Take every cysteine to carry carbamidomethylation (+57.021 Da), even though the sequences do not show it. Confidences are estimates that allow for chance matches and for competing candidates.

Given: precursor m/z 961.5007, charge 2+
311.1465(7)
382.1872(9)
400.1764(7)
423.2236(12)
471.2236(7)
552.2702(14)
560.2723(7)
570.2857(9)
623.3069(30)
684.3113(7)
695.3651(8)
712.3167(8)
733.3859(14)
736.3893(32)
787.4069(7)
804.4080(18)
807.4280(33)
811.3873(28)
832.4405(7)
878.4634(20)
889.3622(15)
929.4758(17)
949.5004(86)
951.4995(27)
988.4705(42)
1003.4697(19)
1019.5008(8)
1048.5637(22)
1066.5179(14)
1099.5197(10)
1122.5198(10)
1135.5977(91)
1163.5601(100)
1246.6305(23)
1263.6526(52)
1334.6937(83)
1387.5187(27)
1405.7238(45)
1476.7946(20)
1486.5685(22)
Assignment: VSSATAAAQSVAAALAEFEK
Probability: 0.99
Monoisotopic mass: 1920.9793 Da
Mass error: +3.9 ppm
Intensity explained: 57%
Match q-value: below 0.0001
Protein match: Myosin heavy chain, putative (BN1205_040020, B9QL03)
Location: 481-500
Observed mass: 1920.987 Da
Residues the ladder does not order: V1-T5, F18-K20
Peak annotations: y_3 at 423.22 | y_4 at 552.27 | b_7-H2O at 570.29 | y_5 at 623.31 | y_6 at 736.39 | b_9 at 787.41 | y_7 at 807.43 | y_8 at 878.46 | y_9 at 949.50 | y_10 at 1048.56 | y_11 at 1135.60 | y_12-NH3 at 1246.63 | y_12 at 1263.65 | y_13 at 1334.69 | y_14 at 1405.72 | y_15 at 1476.79

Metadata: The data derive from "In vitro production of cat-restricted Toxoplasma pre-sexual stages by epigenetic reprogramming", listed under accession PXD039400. Species listed for the study: Homo sapiens and Toxoplasma gondii RH. Sample details: strain: RH AP2XII-1 mAID / AP2XI-2 mAID; material: infected human foreskin fibroblast cells; genotype: AP2XII-1 and AP2XI-2 conditional double knockdown (auxin-inducible degron); treatment: indole-3-acetic acid (AP2 depletion); time: 48 h; medium: DMEM with 10% fetal bovine serum. The digesting enzyme was trypsin. MS used: Q Exactive HF.